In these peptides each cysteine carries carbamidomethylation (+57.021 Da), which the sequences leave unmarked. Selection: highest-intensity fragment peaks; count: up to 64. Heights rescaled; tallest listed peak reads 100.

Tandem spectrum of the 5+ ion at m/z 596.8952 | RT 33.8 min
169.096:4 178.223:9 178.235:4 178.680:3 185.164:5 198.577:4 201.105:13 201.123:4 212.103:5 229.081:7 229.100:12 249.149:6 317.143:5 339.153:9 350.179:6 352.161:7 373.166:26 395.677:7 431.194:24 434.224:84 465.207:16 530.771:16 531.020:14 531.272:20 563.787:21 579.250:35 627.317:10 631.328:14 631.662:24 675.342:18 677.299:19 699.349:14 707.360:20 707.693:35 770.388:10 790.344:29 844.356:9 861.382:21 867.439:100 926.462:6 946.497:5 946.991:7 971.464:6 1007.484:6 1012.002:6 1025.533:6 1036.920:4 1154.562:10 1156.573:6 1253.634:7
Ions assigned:
  249.149 y4++
  699.349 y6
  350.179 y6++
  770.388 y7
  867.439 y8
  434.224 y8++
  946.497 y17++
  631.328 y17+++
  1012.002 y18++
  707.360 y19+++
  229.081 b2
  465.207 b4
  579.250 b5
  790.344 b7
  395.677 b7++
  861.382 b8
  431.194 b8++
  844.356 b8-NH3
  169.096 int. AP
  201.105 int. PM-CO
  212.103 int. NP
  229.100 int. PM
  352.161 int. DVH
  631.662 y17+++ isotope
  707.693 y19+++ isotope
  946.991 y17++ isotope
Call: [+42.0106]-ADVHNPNAPMLEQHTIGFVPASDRHGK (0.90)
Modifications: acetylation on the N-terminus; Theoretical neutral mass: 2979.4410 Da; Error: -0.5 ppm; Explained intensity: 68%; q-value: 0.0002; Source protein: Cytosine/purine/uracil/thiamine/allantoin permease family protein (MSMEG_1683, A0QT21); Residues: 2-28; Organism: Mycolicibacterium smegmatis; Order not fixed by the main ion series: A1-D2, V3-H4, P6-N7, L11-V19, S22-D23, R24-K27

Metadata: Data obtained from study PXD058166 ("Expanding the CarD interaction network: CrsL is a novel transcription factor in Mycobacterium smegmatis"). Sample organism: Mycolicibacterium smegmatis. FLAG pull-downs were used to find interaction partners of the essential transcription factor CarD and of ApeB in Mycobacterium smegmatis. Eluates from CarD-FLAG, ApeB-FLAG and untagged wild-type strains were analysed at exponential and stationary growth phase, one run each. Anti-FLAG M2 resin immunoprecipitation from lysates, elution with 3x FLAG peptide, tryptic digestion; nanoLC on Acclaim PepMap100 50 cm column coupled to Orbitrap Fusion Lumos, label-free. Recorded for this sample: material: cells; genotype: CarD-FLAG; treatment: anhydrotetracycline induction; dose: 1 ng/mL anhydrotetracycline; time: stationary phase (24 h); medium: Middlebrook 7H9 with 0.2% glycerol and 0.05% Tween 80; extract: anti-FLAG immunoprecipitation eluate. Cleaved with trypsin. MS/MS on Orbitrap Fusion Lumos, fragmentation by HCD.